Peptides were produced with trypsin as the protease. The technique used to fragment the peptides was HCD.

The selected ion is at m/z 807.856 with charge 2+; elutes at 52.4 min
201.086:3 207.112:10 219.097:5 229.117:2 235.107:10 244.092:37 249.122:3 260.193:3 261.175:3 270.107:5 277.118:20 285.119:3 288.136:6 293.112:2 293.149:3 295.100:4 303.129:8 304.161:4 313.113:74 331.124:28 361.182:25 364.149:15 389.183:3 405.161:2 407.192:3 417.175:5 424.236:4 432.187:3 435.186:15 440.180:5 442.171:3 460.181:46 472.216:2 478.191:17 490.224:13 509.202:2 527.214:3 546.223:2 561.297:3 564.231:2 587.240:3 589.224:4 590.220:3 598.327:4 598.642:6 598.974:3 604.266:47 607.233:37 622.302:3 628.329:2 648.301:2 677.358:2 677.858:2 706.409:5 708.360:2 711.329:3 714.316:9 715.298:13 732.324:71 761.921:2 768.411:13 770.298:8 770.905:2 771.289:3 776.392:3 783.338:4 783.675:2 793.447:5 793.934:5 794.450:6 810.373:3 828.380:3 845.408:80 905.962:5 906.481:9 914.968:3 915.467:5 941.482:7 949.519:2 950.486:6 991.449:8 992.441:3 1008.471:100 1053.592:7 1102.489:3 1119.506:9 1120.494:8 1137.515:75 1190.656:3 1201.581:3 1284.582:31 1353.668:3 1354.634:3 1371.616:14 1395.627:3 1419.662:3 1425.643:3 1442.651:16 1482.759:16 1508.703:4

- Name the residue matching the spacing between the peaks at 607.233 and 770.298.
  Gap 163.065: tyrosine (Y), residue mass 163.063.

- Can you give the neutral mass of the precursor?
  Computed: 1613.697 Da. Method: (m/z − 1.00728) × 2.

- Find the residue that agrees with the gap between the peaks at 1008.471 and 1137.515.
  It works out to 129.044, which fits glutamate (E) (residue mass 129.043).

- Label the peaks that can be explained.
  304.161 (y2); 361.182 (y3); 490.224 (y4); 604.266 (y5); 732.324 (y6); 845.408 (y7); 1008.471 (y8); 1137.515 (y9); 1284.582 (y10); 1371.616 (y11); 1442.651 (y12); 244.092 (b2); 331.124 (b3); 478.191 (b4); 607.233 (b5); 770.298 (b6); 472.216 (y4-H2O); 587.240 (y5-NH3); 714.316 (y6-H2O); 715.298 (y6-NH3); 828.380 (y7-NH3); 991.449 (y8-NH3); 1119.506 (y9-H2O); 1120.494 (y9-NH3); 313.113 (b3-H2O); 460.181 (b4-H2O); 589.224 (b5-H2O); 303.129 (a3); 207.112 (int(SF-CO)); 235.107 (int(SF)); 249.122 (int(FE-CO)); 277.118 (int(FE)); 293.112 (int(EY)); 364.149 (int(SFE)); 435.186 (int(ASFE)); 440.180 (int(FEY)); 527.214 (int(SFEY))

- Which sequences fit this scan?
  (carb)-EASFEYLQNEGER
Conf.: secure, 99%

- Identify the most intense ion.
  m/z 1008.471 corresponds to y8, i.e. the last 8 residues (YLQNEGER), charge 1+.

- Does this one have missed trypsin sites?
  None.